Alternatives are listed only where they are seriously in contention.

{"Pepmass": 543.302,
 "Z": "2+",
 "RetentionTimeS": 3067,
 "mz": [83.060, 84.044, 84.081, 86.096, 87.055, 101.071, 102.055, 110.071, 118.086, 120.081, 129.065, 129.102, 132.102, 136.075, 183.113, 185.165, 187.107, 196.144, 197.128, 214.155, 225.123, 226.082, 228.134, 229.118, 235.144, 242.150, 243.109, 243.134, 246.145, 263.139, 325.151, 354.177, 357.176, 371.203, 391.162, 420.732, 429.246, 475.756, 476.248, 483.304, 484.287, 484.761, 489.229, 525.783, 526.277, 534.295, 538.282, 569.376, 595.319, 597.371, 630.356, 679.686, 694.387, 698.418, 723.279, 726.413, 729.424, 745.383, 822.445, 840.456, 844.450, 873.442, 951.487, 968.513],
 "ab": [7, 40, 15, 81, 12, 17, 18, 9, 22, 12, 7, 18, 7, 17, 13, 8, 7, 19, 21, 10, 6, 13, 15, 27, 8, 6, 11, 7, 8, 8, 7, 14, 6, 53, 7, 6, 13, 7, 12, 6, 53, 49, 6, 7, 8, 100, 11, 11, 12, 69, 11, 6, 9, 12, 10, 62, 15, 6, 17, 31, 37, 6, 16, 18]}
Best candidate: RVDILENQV (tentative); or RVDIIENQV (doubtful)
Measured neutral mass: 1084.589 Da
Annotated peaks under the best match: 84.044 [imm E-H2O], 86.096 [imm L/I], 87.055 [imm N], 101.071 [imm Q], 102.055 [imm E], 118.086 [y1], 225.123 [int. LE-H2O], 228.134 [y2-H2O], 229.118 [y2-NH3], 243.109 [int. NQ], 243.134 [int. LE], 246.145 [y2], 354.177 [b3-NH3], 357.176 [int. LEN], 371.203 [b3], 420.732 [b7++], 475.756 [b8-H2O++], 476.248 [b8-NH3++], 484.287 [b4], 484.761 [b8++], 489.229 [y4], 534.295 [parent-H2O++], 569.376 [a5], 597.371 [b5], 698.418 [a6], 726.413 [b6], 822.445 [b7-H2O], 840.456 [b7], 951.487 [b8-NH3], 968.513 [b8]

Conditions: Material from Homo sapiens was analysed. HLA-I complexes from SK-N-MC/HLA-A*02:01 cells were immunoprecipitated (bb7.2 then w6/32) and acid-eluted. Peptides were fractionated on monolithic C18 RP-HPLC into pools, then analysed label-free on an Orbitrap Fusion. Conditions of this sample: run type: fraction series; strain: SK-N-MC expressing HLA-A*02:01; material: cells; health: Ewing sarcoma; treatment: interferon gamma; dose: 100 IU/mL; time: 24 h; extract: HLA class I peptides (bb7.2 immunoprecipitation); fraction: 6. The spectra come from peptides that were not subjected to protease digestion. The instrument in this experiment was Orbitrap Fusion; ions were fragmented by HCD.